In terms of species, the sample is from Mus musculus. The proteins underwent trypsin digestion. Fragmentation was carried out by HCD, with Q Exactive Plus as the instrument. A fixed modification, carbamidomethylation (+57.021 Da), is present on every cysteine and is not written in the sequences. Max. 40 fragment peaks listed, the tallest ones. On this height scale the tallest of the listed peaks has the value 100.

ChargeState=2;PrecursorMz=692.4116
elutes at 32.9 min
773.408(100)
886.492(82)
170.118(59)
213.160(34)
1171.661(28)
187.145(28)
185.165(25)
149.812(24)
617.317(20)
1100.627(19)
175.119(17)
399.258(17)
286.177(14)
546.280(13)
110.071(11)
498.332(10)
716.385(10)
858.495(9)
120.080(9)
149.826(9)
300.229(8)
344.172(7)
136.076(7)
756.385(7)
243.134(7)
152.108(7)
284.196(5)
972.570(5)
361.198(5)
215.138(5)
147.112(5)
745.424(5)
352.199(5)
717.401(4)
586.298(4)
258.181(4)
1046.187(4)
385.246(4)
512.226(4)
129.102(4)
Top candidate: VLAK(+86.04)LGVAGQWR (prob. 90%)
Molecular formula: C64H106N18O16 | Explained intensity: 66% | Bond coverage: 9 of 11 | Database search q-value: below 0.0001 | Protein match: Ubiquitin carboxyl-terminal hydrolase isozyme L1 (Uchl1, Q9R0P9) | Organism: Mus musculus
Identified fragments:
175.119 → y1
185.165 → a2
213.160 → b2
258.181 → internal AK(+86.04)-CO
284.196 → b3
286.177 → internal AK(+86.04)
344.172 → y2-NH3
361.198 → y2
385.246 → internal K(+86.04)LG
399.258 → internal LAK(+86.04)
498.332 → b4
546.280 → y4
617.317 → y5
716.385 → y6
756.385 → y7-NH3
773.408 → y7
886.492 → y8
1100.627 → y9
1171.661 → y10